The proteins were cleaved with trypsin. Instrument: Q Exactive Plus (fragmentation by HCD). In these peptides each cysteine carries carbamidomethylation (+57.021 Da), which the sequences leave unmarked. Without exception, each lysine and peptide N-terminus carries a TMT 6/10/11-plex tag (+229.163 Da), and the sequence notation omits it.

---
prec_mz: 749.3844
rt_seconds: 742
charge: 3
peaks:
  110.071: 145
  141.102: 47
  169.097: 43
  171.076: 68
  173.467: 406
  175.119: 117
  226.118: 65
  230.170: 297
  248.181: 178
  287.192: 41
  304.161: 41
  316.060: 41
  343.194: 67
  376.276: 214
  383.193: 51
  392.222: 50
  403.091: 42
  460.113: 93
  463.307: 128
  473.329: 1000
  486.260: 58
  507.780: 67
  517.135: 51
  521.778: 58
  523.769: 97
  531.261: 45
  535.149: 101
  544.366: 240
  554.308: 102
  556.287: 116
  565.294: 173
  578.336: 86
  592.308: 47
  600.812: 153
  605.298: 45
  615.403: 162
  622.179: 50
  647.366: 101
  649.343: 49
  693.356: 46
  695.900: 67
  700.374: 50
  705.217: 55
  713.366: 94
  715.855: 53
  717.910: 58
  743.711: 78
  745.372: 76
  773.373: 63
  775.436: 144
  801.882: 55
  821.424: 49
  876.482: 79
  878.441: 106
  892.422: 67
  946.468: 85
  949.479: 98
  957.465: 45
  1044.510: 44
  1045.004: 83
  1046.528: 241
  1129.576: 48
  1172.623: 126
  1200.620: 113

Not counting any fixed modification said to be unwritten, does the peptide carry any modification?
Modifications to report: none.

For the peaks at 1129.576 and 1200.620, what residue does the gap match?
Spacing 71.044 -> alanine (A), residue mass 71.037.

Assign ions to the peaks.
376.276 (y1 +K); 463.307 (y2 +S); 578.336 (y3 +D); 693.356 (y4 +D); 821.424 (y6 +AG); 878.441 (y7 +G); 949.479 (y8 +A); 1046.528 (y9 +P); 523.769 (y9²⁺); 343.194 (b4²⁺); 486.260 (b7²⁺ +TAN); 521.778 (b8²⁺ +A); 1129.576 (b9 +S); 565.294 (b9²⁺); 1200.620 (b10 +A); 600.812 (b10²⁺); 649.343 (b11²⁺ +P); 713.366 (b13²⁺ +AG); 892.422 (b17²⁺); 556.287 (b9-H2O²⁺); 592.308 (b10-NH3²⁺); 1172.623 (a10); 743.711 (precursor-NH3³⁺); 226.118 (int(PAG)); 230.170 (whole tag)

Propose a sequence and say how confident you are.
SRPDTANASAPAGAGDDSK
How sure: 0.99
Could also be: none found

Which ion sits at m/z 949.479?
That's y8 at m/z 949.479, in other words the last 8 residues (AGAGDDSK), charge 1+.

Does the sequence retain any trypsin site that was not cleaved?
No missed sites.